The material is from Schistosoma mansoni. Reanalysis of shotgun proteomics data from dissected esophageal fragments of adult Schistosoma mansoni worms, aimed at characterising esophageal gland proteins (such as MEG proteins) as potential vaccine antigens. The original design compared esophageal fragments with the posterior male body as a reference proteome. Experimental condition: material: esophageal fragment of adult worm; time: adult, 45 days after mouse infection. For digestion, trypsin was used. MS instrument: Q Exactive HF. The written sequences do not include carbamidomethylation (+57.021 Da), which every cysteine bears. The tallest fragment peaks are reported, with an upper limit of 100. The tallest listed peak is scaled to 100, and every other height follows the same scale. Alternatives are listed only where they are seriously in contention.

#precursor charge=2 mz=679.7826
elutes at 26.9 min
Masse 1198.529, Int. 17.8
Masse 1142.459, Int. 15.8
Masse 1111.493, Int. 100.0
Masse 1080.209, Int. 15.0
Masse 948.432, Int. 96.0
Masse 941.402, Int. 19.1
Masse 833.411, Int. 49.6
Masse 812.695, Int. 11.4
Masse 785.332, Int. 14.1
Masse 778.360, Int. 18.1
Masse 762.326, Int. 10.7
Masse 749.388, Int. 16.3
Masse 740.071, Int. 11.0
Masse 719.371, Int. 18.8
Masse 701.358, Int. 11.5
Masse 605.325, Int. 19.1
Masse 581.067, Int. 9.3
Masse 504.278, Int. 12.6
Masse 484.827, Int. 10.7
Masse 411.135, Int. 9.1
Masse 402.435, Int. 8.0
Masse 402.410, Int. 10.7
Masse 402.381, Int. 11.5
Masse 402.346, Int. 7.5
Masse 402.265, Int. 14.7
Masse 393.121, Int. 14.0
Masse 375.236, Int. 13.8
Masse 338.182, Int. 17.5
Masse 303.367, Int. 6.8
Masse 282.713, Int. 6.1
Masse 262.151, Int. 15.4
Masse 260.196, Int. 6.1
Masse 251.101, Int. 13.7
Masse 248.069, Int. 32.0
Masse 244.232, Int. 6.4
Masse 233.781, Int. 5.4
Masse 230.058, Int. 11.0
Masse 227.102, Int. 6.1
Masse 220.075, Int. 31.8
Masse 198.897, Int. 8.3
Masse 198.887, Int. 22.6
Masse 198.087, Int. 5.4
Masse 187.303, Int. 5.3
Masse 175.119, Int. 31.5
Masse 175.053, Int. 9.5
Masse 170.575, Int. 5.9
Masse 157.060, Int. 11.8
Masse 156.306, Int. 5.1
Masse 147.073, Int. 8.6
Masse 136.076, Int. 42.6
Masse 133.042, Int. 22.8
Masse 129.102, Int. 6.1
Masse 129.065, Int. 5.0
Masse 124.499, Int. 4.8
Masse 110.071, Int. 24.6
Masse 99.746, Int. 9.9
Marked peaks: 175.119 (y1+ +R); 262.151 (y2+ +S); 375.236 (y3+ +I); 504.278 (y4+ +E); 605.325 (y5+ +T); 719.371 (y6+ +N); 833.411 (y7+ +N); 948.432 (y8+ +D); 1111.493 (y9+ +Y); 1198.529 (y10+ +S); 248.069 (b2+ +CS); 411.135 (b3+ +Y); 701.358 (y6-H2O+); 230.058 (b2-H2O+); 393.121 (b3-H2O+); 133.042 (a1+); 220.075 (a2+); 251.101 (int. SY); 136.076 (immonium Y)
Peptide candidates:
- CSYDNNTEISR, 99%
Mods: only the fixed ones | Chemical formula: C53H83N17O23S | Monoisotopic mass: 1357.5568 Da | Explained intensity: 59% | Bond coverage: 10 of 10 | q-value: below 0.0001 | Precursor neutral mass: 1357.551 Da | Order taken from the database: none